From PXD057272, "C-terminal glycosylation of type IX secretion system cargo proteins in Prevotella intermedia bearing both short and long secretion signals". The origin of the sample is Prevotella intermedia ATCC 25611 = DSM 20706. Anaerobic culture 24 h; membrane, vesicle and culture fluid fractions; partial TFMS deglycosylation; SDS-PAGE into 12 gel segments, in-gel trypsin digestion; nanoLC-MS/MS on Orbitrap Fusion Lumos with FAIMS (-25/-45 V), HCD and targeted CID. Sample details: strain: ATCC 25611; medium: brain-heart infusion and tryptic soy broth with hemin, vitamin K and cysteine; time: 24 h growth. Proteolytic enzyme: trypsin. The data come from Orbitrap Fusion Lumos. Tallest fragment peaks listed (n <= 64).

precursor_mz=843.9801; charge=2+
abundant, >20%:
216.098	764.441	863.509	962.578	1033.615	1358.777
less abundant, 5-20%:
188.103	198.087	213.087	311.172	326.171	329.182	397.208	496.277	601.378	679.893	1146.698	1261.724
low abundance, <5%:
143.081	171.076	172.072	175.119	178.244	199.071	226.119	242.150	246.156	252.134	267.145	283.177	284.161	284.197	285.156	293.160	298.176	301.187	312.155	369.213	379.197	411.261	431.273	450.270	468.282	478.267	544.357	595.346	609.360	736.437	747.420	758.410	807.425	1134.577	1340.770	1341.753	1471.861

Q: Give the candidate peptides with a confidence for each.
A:
- NTLPDLAVVYGLK[Carbamidomethyl]AR, 90%

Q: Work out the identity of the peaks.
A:
175.119,y1
188.103,a2
198.087,b2-H2O
199.071,b2-NH3
213.087,internal-PD
216.098,b2
246.156,y2
284.197,internal-LAV
301.187,a3
311.172,b3-H2O
312.155,b3-NH3
326.171,internal-LPD
329.182,b3
397.208,internal-PDLA
431.273,y3
496.277,internal-PDLAV
544.357,y4
595.346,internal-PDLAVV
601.378,y5
679.893,y12²⁺
736.437,y13²⁺
747.420,y6-NH3
764.441,y6
807.425,b8-NH3
863.509,y7
962.578,y8
1033.615,y9
1146.698,y10
1261.724,y11
1340.770,y12-H2O
1341.753,y12-NH3
1358.777,y12
1471.861,y13